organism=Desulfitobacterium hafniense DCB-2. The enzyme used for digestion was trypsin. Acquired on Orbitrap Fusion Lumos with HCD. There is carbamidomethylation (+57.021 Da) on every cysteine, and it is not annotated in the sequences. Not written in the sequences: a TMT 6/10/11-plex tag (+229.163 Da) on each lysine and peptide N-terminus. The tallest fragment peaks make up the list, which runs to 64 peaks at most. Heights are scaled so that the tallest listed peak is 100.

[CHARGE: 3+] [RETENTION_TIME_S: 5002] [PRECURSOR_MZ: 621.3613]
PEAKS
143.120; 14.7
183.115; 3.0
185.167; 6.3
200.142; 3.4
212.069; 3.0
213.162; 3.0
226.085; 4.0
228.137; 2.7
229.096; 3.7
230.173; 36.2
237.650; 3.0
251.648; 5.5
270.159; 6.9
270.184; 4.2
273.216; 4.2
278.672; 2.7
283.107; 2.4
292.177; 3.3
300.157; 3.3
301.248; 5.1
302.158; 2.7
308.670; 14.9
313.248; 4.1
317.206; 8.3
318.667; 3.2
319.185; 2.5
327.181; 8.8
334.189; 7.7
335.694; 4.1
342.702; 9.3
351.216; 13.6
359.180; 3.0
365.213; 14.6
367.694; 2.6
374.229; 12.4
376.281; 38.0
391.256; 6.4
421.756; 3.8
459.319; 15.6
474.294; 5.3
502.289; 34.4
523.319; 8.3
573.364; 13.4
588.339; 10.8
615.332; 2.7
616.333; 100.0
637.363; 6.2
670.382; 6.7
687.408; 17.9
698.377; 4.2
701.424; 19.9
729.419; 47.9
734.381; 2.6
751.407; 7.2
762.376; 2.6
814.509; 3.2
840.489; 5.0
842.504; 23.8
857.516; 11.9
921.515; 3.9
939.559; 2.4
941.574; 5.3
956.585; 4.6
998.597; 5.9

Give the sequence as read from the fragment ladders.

Neutral precursor mass: 1861.062 Da, from m/z 621.3613 at charge 3+.

The y ions, taken from the C-terminus, build up from water plus a proton (19.018):
y1 376.281: +357.263 = K(+229.16)
y2 523.319: +147.038 = M(+15.99)
y3 637.363: +114.044 = N
y4 751.407: +114.044 = N
y6 921.515: +170.108 = a gap (could be A + V, or G + L/I, in either order)
Taking the last y ion from MH+ leaves 940.55 = a gap that this step does not resolve

b ions in order from the N-terminus, measured from a proton (1.007):
b1 317.206: +316.199 = S with the terminal +229.16
b2 374.229: +57.023 = G
b3 502.289: +128.060 = Q
b4 616.333: +114.044 = N
b5 729.419: +113.086 = L/I
b6 842.504: +113.085 = L/I
b7 941.574: +99.070 = V
b8 998.597: +57.023 = G

From b 998.597, y 751.407 and the neutral mass: 113.07 = L/I

The peptide matched here is SGQNILVGINNM[Oxidation]K; its mass is calculated as 1861.050 Da. The steps do not tell L from I, so the letters chosen there are not shown by the ladders.

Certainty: 99%
What each peak is:
185.167,internal LV-28
200.142,internal NI-28
213.162,internal LV
228.137,internal NI
229.096,internal NN
230.173,whole tag
270.184,internal LVG
317.206,b(1)
319.185,y(3)^2+
367.694,y(4)-17^2+
374.229,b(2)
376.281,y(1)
459.319,y(2)-64
474.294,a(3)
502.289,b(3)
523.319,y(2)
573.364,y(3)-64
588.339,a(4)
616.333,b(4)
637.363,y(3)
687.408,y(4)-64
701.424,a(5)
729.419,b(5)
734.381,y(4)-17
751.407,y(4)
814.509,a(6)
842.504,b(6)
857.516,y(6)-64
921.515,y(6)
941.574,b(7)
956.585,y(7)-64
998.597,b(8)